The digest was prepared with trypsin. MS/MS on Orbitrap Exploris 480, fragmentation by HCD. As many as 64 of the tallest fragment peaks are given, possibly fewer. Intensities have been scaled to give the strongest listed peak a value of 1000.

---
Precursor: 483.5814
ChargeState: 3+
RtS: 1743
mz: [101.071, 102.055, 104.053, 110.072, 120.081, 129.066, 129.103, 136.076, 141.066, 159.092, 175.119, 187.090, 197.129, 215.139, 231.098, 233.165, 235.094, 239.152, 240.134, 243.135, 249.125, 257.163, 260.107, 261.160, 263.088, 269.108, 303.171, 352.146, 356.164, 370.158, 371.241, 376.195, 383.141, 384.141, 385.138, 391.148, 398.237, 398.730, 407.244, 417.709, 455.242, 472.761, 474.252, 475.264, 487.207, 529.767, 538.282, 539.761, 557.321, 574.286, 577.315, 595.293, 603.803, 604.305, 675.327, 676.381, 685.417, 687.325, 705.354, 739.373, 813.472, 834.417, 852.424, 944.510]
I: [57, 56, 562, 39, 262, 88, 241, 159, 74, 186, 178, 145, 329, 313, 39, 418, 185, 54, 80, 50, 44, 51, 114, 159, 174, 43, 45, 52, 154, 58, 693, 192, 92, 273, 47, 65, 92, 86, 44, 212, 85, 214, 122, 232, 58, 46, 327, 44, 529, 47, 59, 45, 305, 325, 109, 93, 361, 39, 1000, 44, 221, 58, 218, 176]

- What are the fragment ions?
  175.12 [y1 +R] | 371.24 [y3 +PV] | 557.32 [y4 +W] | 685.42 [y5 +K] | 813.47 [y6 +Q] | 407.24 [y6++] | 944.51 [y7 +M] | 472.76 [y7++] | 538.28 [y8++ +M] | 603.80 [y9++ +M] | 243.14 [b2 +EI] | 257.16 [y2-NH3] | 398.73 [y6-NH3++] | 529.77 [y8-NH3++] | 595.29 [y9-NH3++] | 356.16 [b3-H2O] | 487.21 [b4-H2O] | 102.06 [a1] | 215.14 [a2] | 197.13 [int(PV)] | 235.09 [int(MM-CO)] | 260.11 [int(MQ)] | 263.09 [int(MM)] | 391.15 [int(MMQ)] | 574.29 [int(MQKW)] | 101.07 [Imm-Q] | 104.05 [Imm-M] | 159.09 [Imm-W] | 604.31 [y9++ isotope]

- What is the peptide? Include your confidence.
  EIMMMQKWPVR [0.99]

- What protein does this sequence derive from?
  A-type ATP synthase subunit A (atpA, Q6LYE7, Methanococcus maripaludis), residues 184 to 194.

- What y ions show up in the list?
  y1, y3, y4, y5, y6, y7, y8 and y9.